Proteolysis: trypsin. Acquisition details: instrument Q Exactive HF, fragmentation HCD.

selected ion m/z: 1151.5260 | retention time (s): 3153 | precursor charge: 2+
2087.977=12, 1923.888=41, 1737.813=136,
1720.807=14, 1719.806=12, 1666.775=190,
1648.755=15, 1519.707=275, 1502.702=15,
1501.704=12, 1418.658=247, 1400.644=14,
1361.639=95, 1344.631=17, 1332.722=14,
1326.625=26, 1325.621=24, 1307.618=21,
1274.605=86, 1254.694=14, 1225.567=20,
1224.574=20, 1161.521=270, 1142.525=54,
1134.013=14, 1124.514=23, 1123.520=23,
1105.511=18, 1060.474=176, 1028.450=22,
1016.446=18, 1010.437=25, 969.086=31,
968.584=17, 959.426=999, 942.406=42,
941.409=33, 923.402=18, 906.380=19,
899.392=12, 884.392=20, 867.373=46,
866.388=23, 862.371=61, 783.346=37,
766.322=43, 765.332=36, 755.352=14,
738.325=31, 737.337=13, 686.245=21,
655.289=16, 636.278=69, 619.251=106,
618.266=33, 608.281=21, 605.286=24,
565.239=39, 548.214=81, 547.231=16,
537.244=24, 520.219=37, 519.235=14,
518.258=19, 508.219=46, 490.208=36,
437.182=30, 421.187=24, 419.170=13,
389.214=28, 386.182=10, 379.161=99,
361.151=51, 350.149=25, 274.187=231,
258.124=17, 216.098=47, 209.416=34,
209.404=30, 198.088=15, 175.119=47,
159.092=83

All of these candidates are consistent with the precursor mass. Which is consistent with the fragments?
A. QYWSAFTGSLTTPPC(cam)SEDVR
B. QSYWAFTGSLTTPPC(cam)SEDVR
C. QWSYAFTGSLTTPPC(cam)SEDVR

B, namely QSYWAFTGSLTTPPC(cam)SEDVR. Matched b and y fragment ions: 22 for A, 24 for B and 22 for C.

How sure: 0.99
Fragment ions: 159.092 imm(W), 175.119 y1, 198.088 b2-H2O, 216.098 b2, 258.124 int(WA), 274.187 y2, 350.149 int(YW), 361.151 b3-H2O, 379.161 b3, 389.214 y3, 419.170 int(SYW-H2O), 421.187 int(YWA), 437.182 int(SYW), 508.219 int(SYWA), 518.258 y4, 537.244 a4, 547.231 b4-H2O, 548.214 b4-NH3, 565.239 b4, 605.286 y5, 608.281 a5, 618.266 b5-H2O, 619.251 b5-NH3, 636.278 b5, 686.245 int(PPC(cam)SED), 755.352 a6, 766.322 b6-NH3, 783.346 b6, 862.371 y7, 866.388 b7-H2O, 867.373 b7-NH3, 884.392 b7, 923.402 b8-H2O, 941.409 b8, 942.406 y8-NH3, 959.426 y8, 1010.437 b9-H2O, 1028.450 b9, 1060.474 y9, 1123.520 b10-H2O, 1124.514 b10-NH3, 1142.525 parent-H2O++, 1161.521 y10, 1224.574 b11-H2O, 1225.567 b11-H2O isotope, 1274.605 y11, 1325.621 b12-H2O, 1326.625 b12-H2O isotope, 1361.639 y12, 1400.644 y13-H2O, 1418.658 y13, 1501.704 y14-H2O, 1502.702 y14-H2O isotope, 1519.707 y14, 1648.755 y15-H2O, 1666.775 y15, 1719.806 y16-H2O, 1720.807 y16-H2O isotope, 1737.813 y16, 1923.888 y17